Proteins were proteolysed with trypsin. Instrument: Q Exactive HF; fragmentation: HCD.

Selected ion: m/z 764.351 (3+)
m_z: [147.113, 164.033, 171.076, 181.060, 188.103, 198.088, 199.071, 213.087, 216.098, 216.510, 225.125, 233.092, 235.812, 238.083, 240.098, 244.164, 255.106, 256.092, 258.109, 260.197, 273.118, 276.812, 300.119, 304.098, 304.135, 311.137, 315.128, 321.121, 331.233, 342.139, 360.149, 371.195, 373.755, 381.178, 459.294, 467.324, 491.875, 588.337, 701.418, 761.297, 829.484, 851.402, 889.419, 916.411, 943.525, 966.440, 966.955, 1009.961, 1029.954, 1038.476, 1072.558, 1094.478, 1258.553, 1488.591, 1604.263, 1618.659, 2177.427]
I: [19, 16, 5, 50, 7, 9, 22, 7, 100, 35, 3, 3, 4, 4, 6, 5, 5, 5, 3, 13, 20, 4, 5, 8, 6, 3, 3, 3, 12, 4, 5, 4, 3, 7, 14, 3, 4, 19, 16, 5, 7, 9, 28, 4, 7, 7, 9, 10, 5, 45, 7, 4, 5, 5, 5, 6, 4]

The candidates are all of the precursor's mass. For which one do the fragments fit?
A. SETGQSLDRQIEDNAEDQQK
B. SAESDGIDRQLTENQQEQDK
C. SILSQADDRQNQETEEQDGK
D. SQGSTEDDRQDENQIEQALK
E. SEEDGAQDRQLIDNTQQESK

(D)

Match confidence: 99%
Identified fragments:
147.113: y1+
188.103: a2+
198.088: b2-H2O+
199.071: b2-NH3+
216.098: b2+
240.098: internal EQ-H2O
255.106: b3-H2O+
256.092: b3-NH3+
258.109: internal EQ
260.197: y2+
273.118: b3+
331.233: y3+
342.139: b4-H2O+
360.149: b4+
459.294: y4+
588.337: y5+
701.418: y6+
829.484: y7+
851.402: y14++
943.525: y8+
966.440: y16++
1009.961: y17++
1029.954: y18-NH3++
1038.476: y18++
1072.558: y9+